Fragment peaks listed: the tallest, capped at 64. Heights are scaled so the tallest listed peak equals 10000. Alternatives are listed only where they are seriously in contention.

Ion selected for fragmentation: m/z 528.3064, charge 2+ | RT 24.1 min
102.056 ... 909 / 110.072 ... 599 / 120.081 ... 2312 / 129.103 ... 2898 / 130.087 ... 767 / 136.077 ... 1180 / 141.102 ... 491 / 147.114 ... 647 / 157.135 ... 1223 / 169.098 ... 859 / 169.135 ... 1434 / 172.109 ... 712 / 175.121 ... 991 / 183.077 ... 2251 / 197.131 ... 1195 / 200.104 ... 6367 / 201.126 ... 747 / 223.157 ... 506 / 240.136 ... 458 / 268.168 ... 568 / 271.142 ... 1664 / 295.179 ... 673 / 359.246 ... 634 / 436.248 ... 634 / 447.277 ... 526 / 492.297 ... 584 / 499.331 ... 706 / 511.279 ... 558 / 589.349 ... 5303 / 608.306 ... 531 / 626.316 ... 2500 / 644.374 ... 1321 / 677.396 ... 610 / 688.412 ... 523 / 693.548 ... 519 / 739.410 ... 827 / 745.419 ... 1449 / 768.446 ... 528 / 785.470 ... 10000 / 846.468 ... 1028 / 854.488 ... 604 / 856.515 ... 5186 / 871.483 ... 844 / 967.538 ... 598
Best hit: AQAPVPGIFR [0.99]
Formula: C49H78N14O12; Calculated monoisotopic mass: 1054.5924 Da; Cleavages seen: 6 of 9; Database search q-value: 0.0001; Source protein: 7,8-dihydroneopterin aldolase (DEACI_0550, A0A8S0XAI9); Organism: Acididesulfobacillus acetoxydans; Precursor neutral mass: 1054.598 Da
Fragment matches: 120.08: immonium F; 141.10: AP-CO internal; 169.10: AP internal; 169.14: PV-CO internal; 172.11: a2; 175.12: y1; 183.08: b2-NH3; 197.13: PV internal; 200.10: b2; 268.17: APV internal; 271.14: b3; 295.18: y5^2; 492.30: y4; 589.35: y5; 688.41: y6; 768.45: y7-NH3; 785.47: y7; 856.52: y8; 967.54: y9-NH3
Probable co-eluting peptide: KGEPVDITTDGLLAR (3+), giving 359.25: y3; 626.32: b6; 644.37: y6; 739.41: b7

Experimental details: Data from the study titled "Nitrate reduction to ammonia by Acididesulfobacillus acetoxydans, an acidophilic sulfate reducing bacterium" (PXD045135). organism=Acididesulfobacillus acetoxydans. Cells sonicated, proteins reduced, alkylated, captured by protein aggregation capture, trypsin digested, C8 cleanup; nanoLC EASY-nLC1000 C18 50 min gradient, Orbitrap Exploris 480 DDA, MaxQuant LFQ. The proteins underwent trypsin digestion. Fragmentation was carried out by HCD, with Orbitrap Exploris 480 as the instrument.